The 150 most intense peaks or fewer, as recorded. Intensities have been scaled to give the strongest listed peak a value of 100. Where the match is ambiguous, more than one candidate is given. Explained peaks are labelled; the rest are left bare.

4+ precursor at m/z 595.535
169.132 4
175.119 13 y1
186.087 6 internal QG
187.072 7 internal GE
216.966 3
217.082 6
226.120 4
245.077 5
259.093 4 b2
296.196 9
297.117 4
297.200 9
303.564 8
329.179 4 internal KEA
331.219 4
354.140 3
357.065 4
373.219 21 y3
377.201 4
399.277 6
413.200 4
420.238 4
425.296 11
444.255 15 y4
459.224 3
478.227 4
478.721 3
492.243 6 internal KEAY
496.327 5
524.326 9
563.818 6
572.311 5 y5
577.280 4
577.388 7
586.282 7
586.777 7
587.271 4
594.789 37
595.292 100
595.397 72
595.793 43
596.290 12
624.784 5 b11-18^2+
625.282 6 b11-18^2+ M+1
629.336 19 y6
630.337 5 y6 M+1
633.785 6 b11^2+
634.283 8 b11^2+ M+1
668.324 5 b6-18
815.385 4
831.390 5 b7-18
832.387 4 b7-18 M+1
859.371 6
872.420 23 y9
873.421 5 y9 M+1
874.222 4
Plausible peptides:
* EEVKEAYM[Oxidation]GNVLQGGEGQAPTR - 0.90
Mods: oxidation on M8; Molecular formula: C99H159N29O37S; Calculated monoisotopic mass: 2378.1172 Da; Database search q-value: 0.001; Source protein: Acetyl-CoA acetyltransferase, mitochondrial (ACAT1, Q29RZ0); Protein positions: 79-100; Species: Bos taurus; Precursor neutral mass: 2378.111 Da

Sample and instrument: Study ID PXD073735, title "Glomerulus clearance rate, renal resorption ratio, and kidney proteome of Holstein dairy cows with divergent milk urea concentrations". Sampled organism(s): Bos taurus. Conditions of this sample: strain: German Holstein; material: kidney cortex and medulla; medium: total mixed ration, 15% crude protein. Enzyme: trypsin. Instrument for these spectra: Q Exactive HF.